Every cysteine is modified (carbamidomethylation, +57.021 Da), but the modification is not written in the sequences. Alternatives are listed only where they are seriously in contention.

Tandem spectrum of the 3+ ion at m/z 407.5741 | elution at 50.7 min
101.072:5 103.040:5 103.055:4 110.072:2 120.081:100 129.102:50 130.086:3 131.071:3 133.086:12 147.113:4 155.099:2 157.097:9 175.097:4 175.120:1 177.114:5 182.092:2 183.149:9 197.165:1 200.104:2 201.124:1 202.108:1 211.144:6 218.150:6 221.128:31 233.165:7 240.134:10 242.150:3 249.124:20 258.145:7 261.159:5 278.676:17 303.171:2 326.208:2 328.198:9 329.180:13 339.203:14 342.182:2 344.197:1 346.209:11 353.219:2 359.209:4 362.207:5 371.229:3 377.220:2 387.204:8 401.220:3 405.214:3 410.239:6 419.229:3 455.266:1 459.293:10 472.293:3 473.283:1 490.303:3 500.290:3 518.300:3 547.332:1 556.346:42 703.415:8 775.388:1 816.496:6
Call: GVTFLFPIQAK
Reliability: very high
Modifications: none | Explained intensity: 86% | Backbone bonds with an ion: 9 of 10 | Protein match: Nucleolar RNA helicase 2 (DDX21, Q9NR30) | Protein positions: 205-215 | Species: Homo sapiens | Residues the ladder does not order: G1-V2
Explained peaks: {"y1+": 147.113, "y2+": 218.150, "y3+": 346.209, "y4+": 459.293, "y5+": 556.346, "y5++": 278.676, "y6+": 703.415, "y7+": 816.496, "b2+": 157.097, "b3+": 258.145, "b4+": 405.214, "b5+": 518.300, "y1-NH3+": 130.086, "y2-NH3+": 201.124, "y3-H2O+": 328.198, "y3-NH3+": 329.180, "b3-H2O+": 240.134, "b4-H2O+": 387.204, "b5-H2O+": 500.290, "a2+": 129.102, "a4+": 377.220, "a5+": 490.303, "PI-CO internal": 183.149, "QA internal": 200.104, "PI internal": 211.144, "TF-CO internal": 221.128, "FL-CO internal": 233.165, "IQ internal": 242.150, "TF internal": 249.124, "FL internal": 261.159, "PIQ internal": 339.203, "TFL-H2O internal": 344.197, "TFL internal": 362.207, "PIQA internal": 410.239, "immonium Q": 101.072, "immonium F": 120.081}

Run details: Species sampled: Homo sapiens. Recorded for this sample: strain: HEK293T; medium: DMEM with 10% fetal calf serum and 2 mM glutamine; method: Q Exactive, HCD, label-free. Proteins were proteolysed with trypsin. Fragmentation by HCD.